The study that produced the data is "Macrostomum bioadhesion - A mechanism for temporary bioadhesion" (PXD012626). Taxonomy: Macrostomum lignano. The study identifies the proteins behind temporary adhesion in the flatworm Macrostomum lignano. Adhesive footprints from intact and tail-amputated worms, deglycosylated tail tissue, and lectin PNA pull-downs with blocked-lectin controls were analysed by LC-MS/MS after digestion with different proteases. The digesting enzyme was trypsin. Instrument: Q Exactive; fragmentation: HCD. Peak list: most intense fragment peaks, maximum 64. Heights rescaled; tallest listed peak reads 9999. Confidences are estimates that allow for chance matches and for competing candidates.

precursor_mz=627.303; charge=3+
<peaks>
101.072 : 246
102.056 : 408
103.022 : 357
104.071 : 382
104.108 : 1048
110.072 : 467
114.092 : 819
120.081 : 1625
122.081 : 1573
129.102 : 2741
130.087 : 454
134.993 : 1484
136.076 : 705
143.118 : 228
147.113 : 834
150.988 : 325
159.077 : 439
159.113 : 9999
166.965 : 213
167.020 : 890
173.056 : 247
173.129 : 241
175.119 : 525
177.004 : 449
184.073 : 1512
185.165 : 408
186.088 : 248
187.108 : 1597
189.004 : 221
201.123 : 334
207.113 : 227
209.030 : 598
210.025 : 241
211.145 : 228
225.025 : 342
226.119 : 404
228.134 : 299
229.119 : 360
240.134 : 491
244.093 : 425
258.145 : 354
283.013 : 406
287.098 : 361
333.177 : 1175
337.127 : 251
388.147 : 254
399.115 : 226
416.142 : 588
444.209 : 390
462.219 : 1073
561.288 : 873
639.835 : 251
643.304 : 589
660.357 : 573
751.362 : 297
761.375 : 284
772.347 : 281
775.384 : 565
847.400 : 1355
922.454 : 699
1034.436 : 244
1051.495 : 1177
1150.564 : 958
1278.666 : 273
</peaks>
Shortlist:
* SVGDNEKVEFDVVEGEK | 99%
Elemental formula: C80H126N20O32
Share of listed intensity explained: 63%
Bonds covered: 12 of 16
Precursor neutral mass: 1878.887 Da
Residues the ladder does not order: S1-V2, G3-D4, N5-E6, G15-E16
Interpreted peaks: y1 at 147.113 | y3 at 333.177 | y4 at 462.219 | y5 at 561.288 | y6 at 660.357 | y7 at 775.384 | y8 at 922.454 | y9 at 1051.495 | y10 at 1150.564 | y11 at 1278.666 | y11 2+ at 639.835 | y13 2+ at 761.375 | y15 2+ at 847.400 | b2 at 187.108 | y1-H2O at 129.102 | y1-NH3 at 130.087 | y2-H2O at 258.145 | y4-H2O at 444.209 | b3-H2O at 226.119 | a2 at 159.113 | int(GD) at 173.056 | int(VE-CO) at 201.123 | int(VE) at 229.119 | int(NE) at 244.093 | int(GDN) at 287.098 | int(GDNE) at 416.142 | immonium E at 102.056 | immonium F at 120.081